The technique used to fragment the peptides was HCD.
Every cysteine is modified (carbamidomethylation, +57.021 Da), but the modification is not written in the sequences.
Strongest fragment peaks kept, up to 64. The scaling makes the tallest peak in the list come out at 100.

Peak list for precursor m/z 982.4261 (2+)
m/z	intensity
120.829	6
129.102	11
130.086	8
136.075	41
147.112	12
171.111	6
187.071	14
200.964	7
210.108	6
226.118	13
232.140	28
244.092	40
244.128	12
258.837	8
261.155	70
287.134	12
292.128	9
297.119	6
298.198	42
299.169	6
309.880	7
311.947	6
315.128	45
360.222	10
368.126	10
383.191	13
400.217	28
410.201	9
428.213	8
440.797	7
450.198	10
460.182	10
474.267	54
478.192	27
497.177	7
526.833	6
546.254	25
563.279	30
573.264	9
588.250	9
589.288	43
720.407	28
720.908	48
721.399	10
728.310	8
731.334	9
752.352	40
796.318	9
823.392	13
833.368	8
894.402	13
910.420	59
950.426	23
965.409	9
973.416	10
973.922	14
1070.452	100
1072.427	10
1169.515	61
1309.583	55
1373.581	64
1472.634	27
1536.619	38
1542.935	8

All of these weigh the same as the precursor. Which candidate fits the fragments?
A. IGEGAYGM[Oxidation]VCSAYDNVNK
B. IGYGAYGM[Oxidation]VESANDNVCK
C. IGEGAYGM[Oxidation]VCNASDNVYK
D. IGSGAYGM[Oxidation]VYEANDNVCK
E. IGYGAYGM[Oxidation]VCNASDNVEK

Choose A, IGEGAYGM[Oxidation]VCSAYDNVNK. For the b and y ions, the match counts are 15 for A, 2 for B, 9 for C, 2 for D and 2 for E.

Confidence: secure, 99%
Peak labels:
147.112 → y1
261.155 → y2
360.222 → y3
474.267 → y4
589.288 → y5
752.352 → y6
823.392 → y7
910.420 → y8
1070.452 → y9
1169.515 → y10
1373.581 → y12
1536.619 → y13
171.111 → b2
428.213 → b5
894.402 → b9
129.102 → y1-18
130.086 → y1-17
244.128 → y2-17
1309.583 → y12-64
1472.634 → y13-64
410.201 → b5-18
573.264 → b6-18
731.334 → b8-64
400.217 → a5
950.426 → p-64^2
973.416 → p-18^2
973.922 → p-17^2
187.071 → int. GE
244.092 → int. GEG
292.128 → int. GAY
315.128 → int. GEGA
368.126 → int. YGM[Oxidation]
136.075 → imm. Y